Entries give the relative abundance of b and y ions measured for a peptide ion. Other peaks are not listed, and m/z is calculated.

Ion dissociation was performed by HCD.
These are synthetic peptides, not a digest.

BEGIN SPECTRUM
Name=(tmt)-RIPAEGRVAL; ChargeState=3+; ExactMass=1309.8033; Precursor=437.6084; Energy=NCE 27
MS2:
[132.102, 75] = y1,[193.639, 53] = b1^2,[203.139, 34] = y2,[250.181, 25] = b2^2,[398.748, 69] = b5^2,[406.735, 47] = y8^2,[515.330, 83] = y5,[644.373, 100] = y6,[715.410, 39] = y7,[812.462, 42] = y8
END SPECTRUM

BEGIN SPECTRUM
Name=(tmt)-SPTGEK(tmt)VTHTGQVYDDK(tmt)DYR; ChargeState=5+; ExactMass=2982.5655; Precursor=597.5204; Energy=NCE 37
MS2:
[175.119, 29] = y1,[317.202, 16] = b1,[338.182, 100] = y2,[405.737, 6] = y4^2,[414.255, 1] = b2,[463.251, 8] = y5^2,[465.938, 5] = b9^3,[499.621, 5] = b10^3,[515.303, 6] = b3,[518.628, 5] = b11^3
[520.764, 3] = y6^2,[529.816, 45] = b6^2,[561.314, 5] = b12^3,[572.324, 8] = b4,[579.350, 29] = b7^2,[602.296, 8] = y7^2,[629.874, 35] = b8^2,[651.830, 6] = y8^2,[698.403, 4] = b9^2,[701.367, 6] = b5
[715.859, 2] = y9^2,[744.370, 12] = y10^2,[794.894, 8] = y11^2,[810.467, 2] = y4,[841.467, 2] = b12^2,[925.494, 2] = y5
END SPECTRUM

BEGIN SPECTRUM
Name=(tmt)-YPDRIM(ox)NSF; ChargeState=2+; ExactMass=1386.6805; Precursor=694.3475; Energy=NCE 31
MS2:
[166.086, 6] = y1,[253.118, 13] = y2,[367.161, 4] = y3,[381.211, 17] = b4^2,[393.234, 100] = b1,[437.753, 5] = b5^2,[490.286, 3] = b2,[511.271, 6] = b6^2,[568.292, 9] = b7^2,[605.313, 72] = b3
[611.808, 17] = b8^2,[761.414, 5] = b4,[783.382, 28] = y6,[874.498, 3] = b5,[995.461, 60] = y8,[1021.534, 3] = b6
END SPECTRUM

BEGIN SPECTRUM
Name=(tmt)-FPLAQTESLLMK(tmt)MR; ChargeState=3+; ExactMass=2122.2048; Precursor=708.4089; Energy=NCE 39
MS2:
[175.119, 28] = y1,[306.159, 6] = y2,[332.212, 2] = y3^2,[377.239, 100] = b1,[397.733, 3] = y4^2,[454.275, 6] = y5^2,[474.291, 5] = b2,[510.817, 4] = y6^2,[554.333, 24] = y7^2,[587.375, 28] = b3
[618.854, 4] = y8^2,[658.413, 28] = b4,[663.417, 7] = y3,[669.378, 6] = y9^2,[733.407, 9] = y10^2,[768.926, 16] = y11^2,[786.471, 15] = b5,[794.458, 12] = y4,[825.468, 9] = y12^2,[873.994, 76] = y13^2
[887.519, 4] = b6,[907.542, 10] = y5,[909.534, 3] = b12^2,[975.054, 5] = b13^2,[1016.561, 5] = b7,[1020.626, 4] = y6,[1103.593, 4] = b8,[1107.658, 8] = y7,[1216.677, 2] = b9,[1236.701, 5] = y8
[1337.748, 5] = y9,[1465.807, 2] = y10,[1536.844, 2] = y11
END SPECTRUM

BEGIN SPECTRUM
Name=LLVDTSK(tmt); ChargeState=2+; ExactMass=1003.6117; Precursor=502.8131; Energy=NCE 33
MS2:
[227.175, 86] = b2,[326.244, 4] = b3,[376.276, 50] = y1,[441.271, 2] = b4,[463.308, 47] = y2,[542.318, 4] = b5,[564.355, 60] = y3,[679.382, 100] = y4,[778.451, 74] = y5
END SPECTRUM

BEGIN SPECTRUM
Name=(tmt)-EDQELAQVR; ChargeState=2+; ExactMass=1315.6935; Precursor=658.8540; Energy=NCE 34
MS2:
[175.119, 98] = y1,[274.187, 12] = y2,[359.213, 22] = b1,[402.246, 18] = y3,[473.283, 13] = y4,[474.240, 63] = b2,[586.367, 28] = y5,[602.298, 32] = b3,[715.410, 7] = y6,[731.341, 100] = b4
[843.468, 58] = y7,[844.425, 60] = b5,[915.462, 40] = b6,[958.495, 18] = y8,[1043.521, 18] = b7
END SPECTRUM

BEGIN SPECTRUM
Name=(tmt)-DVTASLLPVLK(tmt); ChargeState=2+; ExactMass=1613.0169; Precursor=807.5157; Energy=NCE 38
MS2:
[345.197, 41] = b1,[376.276, 43] = y1,[444.266, 23] = b2,[456.328, 1] = y6^2,[489.360, 31] = y2,[545.313, 23] = b3,[616.350, 21] = b4,[685.481, 100] = y4,[703.382, 40] = b5,[798.565, 14] = y5
[816.466, 42] = b6,[911.649, 5] = y6,[929.551, 41] = b7,[998.681, 7] = y7,[1026.603, 1] = b8,[1069.718, 4] = y8,[1125.672, 3] = b9,[1170.766, 5] = y9,[1238.756, 2] = b10,[1269.834, 2] = y10
END SPECTRUM